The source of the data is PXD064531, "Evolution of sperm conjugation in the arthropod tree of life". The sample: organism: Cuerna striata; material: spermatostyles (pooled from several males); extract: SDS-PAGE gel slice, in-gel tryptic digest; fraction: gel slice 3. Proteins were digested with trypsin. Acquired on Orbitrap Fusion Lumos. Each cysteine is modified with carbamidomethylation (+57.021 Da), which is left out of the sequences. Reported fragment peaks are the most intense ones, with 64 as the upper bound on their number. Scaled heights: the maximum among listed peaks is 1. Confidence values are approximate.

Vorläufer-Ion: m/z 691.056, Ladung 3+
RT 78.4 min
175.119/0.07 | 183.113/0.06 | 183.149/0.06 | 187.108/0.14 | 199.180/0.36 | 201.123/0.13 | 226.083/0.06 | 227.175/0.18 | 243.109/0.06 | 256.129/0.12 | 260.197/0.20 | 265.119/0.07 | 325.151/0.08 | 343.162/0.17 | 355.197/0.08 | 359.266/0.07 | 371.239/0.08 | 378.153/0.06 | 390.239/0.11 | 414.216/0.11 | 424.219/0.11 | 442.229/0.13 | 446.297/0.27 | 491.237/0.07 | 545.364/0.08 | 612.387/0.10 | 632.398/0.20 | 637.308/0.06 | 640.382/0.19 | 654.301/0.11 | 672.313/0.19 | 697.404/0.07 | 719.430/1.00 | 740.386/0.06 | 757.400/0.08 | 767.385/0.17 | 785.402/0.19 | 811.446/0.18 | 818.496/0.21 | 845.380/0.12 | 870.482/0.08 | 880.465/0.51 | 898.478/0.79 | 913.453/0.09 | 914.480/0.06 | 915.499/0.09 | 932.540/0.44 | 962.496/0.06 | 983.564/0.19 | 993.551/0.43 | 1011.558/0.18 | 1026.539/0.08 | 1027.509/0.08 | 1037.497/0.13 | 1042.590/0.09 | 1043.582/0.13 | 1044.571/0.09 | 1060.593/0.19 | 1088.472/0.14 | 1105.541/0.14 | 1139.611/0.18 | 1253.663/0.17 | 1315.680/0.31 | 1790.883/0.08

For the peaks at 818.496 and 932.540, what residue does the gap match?
The gap amounts to 114.044; the matching residue is asparagine (N) at residue mass 114.043.

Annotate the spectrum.
SI-H2O internal at 183.113, VS internal at 187.108, a2 at 199.180, SI internal at 201.123, b2 at 227.175, QN internal at 243.109, y2 at 260.197, y3 at 359.266, b3 at 390.239, YLH internal at 414.216, y4 at 446.297, y5 at 545.364, a5 at 612.387, y6 at 632.398, b5 at 640.382, b6 at 697.404, y7 at 719.430, b7 at 811.446, y8 at 818.496, a8 at 870.482, b8-H2O at 880.465, b8 at 898.478, y17-NH3++ at 914.480, y9 at 932.540, a9 at 983.564, b9-H2O at 993.551, b9 at 1011.558, y10-H2O at 1042.590, y10-NH3 at 1043.582, y10 at 1060.593, b10 at 1139.611, b11 at 1253.663

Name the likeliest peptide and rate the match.
ILYLHGNSIQNVSSVSVLK
Chance of being right: 99%

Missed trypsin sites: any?
Count: 0.

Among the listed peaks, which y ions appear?
y2, y3, y4, y5, y6, y7, y8, y9 and y10.

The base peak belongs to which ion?
Peak m/z 719.430 -> y7: the last 7 residues (SSVSVLK), charge 1+.